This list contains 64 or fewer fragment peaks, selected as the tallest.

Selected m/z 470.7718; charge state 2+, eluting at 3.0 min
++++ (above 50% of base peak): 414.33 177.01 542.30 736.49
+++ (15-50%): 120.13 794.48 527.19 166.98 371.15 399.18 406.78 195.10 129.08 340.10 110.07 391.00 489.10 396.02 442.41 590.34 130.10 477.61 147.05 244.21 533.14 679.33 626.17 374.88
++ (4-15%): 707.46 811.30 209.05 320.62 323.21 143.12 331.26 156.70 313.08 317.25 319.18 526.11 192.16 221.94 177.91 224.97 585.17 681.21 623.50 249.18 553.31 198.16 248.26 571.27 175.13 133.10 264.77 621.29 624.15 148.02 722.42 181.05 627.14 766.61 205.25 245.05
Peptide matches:
* GFGHKPGLK (0.99)
Chemical formula: C44H69N13O10
Explained intensity: 50%
Bonds covered: 8 of 8
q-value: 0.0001
Neutral mass: 939.529 Da
Peak annotations: [(147.05, "y1"), (317.25, "y3"), (414.33, "y4"), (542.30, "y5"), (679.33, "y6"), (340.10, "y6++"), (736.49, "y7"), (442.41, "y8++"), (205.25, "b2"), (399.18, "b4"), (527.19, "b5"), (624.15, "b6"), (681.21, "b7"), (794.48, "b8"), (129.08, "y1-H2O"), (244.21, "b3-H2O"), (177.01, "a2"), (766.61, "a8"), (110.07, "H immonium"), (120.13, "F immonium")]

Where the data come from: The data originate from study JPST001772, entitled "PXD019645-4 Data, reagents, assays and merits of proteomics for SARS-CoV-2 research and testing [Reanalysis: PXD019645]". The proteins had been digested by trypsin. The data come from Orbitrap Fusion Lumos. Low-resolution MS/MS; allow 0.5 m/z on fragment masses.